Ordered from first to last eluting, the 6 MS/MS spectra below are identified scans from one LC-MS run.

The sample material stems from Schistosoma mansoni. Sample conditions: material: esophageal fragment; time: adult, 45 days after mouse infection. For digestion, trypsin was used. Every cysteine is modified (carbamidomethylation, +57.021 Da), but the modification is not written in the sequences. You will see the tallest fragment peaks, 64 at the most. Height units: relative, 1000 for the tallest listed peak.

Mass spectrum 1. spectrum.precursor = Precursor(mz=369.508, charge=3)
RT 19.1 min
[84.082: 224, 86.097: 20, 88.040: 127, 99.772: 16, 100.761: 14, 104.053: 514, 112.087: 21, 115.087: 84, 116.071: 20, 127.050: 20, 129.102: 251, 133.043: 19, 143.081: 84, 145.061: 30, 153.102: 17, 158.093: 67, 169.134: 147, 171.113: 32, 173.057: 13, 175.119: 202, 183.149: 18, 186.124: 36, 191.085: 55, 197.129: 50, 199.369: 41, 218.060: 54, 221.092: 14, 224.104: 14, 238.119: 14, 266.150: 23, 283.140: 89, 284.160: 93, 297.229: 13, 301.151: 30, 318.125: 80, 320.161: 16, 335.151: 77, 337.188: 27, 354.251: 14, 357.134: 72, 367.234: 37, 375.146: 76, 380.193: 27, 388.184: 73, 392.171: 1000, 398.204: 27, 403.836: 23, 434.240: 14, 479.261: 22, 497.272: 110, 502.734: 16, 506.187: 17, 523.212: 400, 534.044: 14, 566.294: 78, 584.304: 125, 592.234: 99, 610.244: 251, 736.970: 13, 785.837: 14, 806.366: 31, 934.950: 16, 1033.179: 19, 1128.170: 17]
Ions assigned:
175.119,y1
335.151,y2
392.171,y3
523.212,y4
610.244,y5
806.366,y7
173.057,b2
301.151,b3
398.204,b4
497.272,b5
584.304,b6
158.093,y1-NH3
318.125,y2-NH3
375.146,y3-NH3
506.187,y4-NH3
592.234,y5-H2O
283.140,b3-H2O
380.193,b4-H2O
479.261,b5-H2O
566.294,b6-H2O
88.040,a1
145.061,a2
169.134,internal PV-CO
186.124,internal GK
197.129,internal PV
218.060,internal GC
266.150,internal PVS-H2O
284.160,internal PVS
84.082,imm. K-NH3
104.053,imm. M
112.087,imm. R-NH3
133.043,imm. C(cam)
Peptide candidates: {"DGKPVSMGCR": "99%"}
Mods: only the fixed ones; Elemental formula: C43H75N15O15S2; Matched intensity: 79%

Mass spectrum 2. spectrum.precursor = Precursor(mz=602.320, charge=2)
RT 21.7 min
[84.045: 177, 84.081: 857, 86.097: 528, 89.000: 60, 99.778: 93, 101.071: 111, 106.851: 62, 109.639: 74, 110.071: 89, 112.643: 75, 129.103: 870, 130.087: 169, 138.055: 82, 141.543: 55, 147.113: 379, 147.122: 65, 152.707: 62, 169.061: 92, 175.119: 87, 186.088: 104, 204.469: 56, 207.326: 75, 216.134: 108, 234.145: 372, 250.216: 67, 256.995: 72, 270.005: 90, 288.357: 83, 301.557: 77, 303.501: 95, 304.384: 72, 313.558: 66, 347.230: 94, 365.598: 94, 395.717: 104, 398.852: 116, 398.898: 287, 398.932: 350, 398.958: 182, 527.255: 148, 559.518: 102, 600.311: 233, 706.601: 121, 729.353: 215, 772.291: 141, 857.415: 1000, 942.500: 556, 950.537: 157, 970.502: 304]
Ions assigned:
147.113,y1
234.145,y2
347.230,y3
600.311,b5
729.353,b6
857.415,b7
970.502,b8
129.103,y1-H2O
130.087,y1-NH3
216.134,y2-H2O
942.500,a8
84.045,imm. E-H2O
84.081,imm. K-NH3
86.097,imm. L/I
101.071,imm. Q
Peptide candidates: {"SRELNEQLSK": "99%"}
Mods: none; Elemental formula: C49H86N16O19; Matched intensity: 63%

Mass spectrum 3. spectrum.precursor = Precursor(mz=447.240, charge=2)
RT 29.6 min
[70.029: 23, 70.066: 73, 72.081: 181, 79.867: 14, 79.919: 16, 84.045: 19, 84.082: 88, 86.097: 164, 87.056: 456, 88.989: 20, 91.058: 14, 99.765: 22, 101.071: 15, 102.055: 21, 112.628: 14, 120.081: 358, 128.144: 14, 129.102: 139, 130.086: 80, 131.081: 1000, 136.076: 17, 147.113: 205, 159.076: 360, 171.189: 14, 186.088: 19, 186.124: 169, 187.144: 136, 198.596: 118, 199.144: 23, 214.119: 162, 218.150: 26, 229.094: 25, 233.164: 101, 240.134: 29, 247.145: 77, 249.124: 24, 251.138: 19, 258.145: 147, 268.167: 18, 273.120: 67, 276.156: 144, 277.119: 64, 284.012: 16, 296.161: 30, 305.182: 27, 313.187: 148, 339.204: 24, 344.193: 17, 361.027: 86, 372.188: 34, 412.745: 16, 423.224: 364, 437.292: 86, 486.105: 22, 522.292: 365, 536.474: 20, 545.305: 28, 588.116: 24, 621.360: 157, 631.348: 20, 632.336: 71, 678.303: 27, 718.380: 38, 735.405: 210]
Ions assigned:
147.113,y1
276.156,y2
423.224,y3
522.292,y4
621.360,y5
735.405,y6
159.076,b2
273.120,b3
372.188,b4
129.102,y1-H2O
130.086,y1-NH3
258.145,y2-H2O
718.380,y6-NH3
131.081,a2
344.193,a4
186.088,internal AN
186.124,internal NV-CO
199.144,internal VV
214.119,internal NV
247.145,internal VF
249.124,internal FE-CO
277.119,internal FE
313.187,internal NVV
72.081,imm. V
84.045,imm. E-H2O
84.082,imm. K-NH3
87.056,imm. N
102.055,imm. E
120.081,imm. F
Peptide candidates: {"SANVVFEK": "99%"}
Mods: none; Elemental formula: C40H64N10O13; Matched intensity: 79%

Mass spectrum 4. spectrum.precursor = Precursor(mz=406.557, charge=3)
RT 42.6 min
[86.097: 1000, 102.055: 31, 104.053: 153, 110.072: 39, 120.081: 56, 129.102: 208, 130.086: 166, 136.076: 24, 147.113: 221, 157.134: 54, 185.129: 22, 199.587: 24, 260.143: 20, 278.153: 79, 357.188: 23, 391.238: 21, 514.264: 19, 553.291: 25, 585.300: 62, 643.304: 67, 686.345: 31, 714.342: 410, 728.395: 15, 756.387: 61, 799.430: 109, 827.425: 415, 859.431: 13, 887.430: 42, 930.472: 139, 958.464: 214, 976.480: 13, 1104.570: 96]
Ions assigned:
147.113,y1
278.153,y2
391.238,y3
1104.570,y9
185.129,b2
827.425,b7
129.102,y1-H2O
130.086,y1-NH3
260.143,y2-H2O
157.134,a2
799.430,a7
357.188,internal AER
514.264,internal ERVE
86.097,imm. L/I
102.055,imm. E
104.053,imm. M
Peptide candidates: {"IAERVEELMK": "99%"}
Mods: none; Elemental formula: C52H92N14O17S; Matched intensity: 68%

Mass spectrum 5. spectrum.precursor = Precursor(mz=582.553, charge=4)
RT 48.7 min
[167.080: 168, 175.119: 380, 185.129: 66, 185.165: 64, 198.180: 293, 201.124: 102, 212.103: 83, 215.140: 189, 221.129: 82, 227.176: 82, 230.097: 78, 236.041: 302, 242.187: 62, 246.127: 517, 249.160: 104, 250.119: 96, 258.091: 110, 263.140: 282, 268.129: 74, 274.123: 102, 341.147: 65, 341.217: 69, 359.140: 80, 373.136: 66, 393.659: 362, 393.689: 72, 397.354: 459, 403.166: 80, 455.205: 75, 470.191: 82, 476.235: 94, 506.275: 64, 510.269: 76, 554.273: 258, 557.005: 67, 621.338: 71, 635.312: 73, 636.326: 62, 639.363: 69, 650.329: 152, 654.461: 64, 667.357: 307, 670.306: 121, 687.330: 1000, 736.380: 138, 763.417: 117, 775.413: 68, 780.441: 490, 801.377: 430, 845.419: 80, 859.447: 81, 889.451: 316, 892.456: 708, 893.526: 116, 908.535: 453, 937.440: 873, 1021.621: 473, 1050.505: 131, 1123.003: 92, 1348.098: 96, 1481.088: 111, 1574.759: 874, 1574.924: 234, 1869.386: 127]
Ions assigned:
476.235,y4
687.330,y6
801.377,y7
242.187,b2
908.535,b8
1021.621,b9
201.124,y2-NH3
670.306,y6-NH3
341.147,internal PNE
359.140,internal PCT
373.136,internal NEE
455.205,internal PGHY
470.191,internal PNEE
554.273,internal PGHYV
667.357,internal PGHYVI
Peptide candidates: {"LKPGHYVIIPCTFNPNEEAK": "90%"}
Mods: only the fixed ones; Elemental formula: C106H163N27O30S; Matched intensity: 28%

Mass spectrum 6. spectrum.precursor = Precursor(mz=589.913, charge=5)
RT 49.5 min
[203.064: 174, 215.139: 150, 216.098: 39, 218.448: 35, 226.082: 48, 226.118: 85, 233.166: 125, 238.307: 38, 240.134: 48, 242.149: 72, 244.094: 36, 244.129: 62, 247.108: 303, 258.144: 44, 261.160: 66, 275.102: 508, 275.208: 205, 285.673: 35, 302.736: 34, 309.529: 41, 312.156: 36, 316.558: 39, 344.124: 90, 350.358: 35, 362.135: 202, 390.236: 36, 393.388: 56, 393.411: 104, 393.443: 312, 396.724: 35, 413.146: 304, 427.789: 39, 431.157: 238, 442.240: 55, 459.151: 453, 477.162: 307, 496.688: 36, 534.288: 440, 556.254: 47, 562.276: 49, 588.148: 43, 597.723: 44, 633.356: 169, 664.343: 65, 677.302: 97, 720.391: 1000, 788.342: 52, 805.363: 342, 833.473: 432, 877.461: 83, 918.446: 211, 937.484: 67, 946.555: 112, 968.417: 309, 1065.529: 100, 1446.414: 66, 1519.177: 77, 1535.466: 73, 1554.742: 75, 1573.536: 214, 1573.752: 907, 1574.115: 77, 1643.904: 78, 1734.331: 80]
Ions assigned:
275.208,y2
390.236,y3
534.288,y5
633.356,y6
720.391,y7
833.473,y8
946.555,y9
664.343,b7
877.461,b9
226.118,internal SVG-H2O
240.134,internal ASV-H2O
244.129,internal SVG
258.144,internal ASV
Peptide candidates: {"LPGHTASVNETAFHPTEPILLSVGSDKK": "90%"}
Mods: none; Elemental formula: C131H209N35O42; Matched intensity: 28%
Another precursor seems to contribute: LFIQDLNCR, 2+, precursor 589.80. Ions: b2 261.160, y4 562.276, y5 677.302, y6 805.363, y7 918.446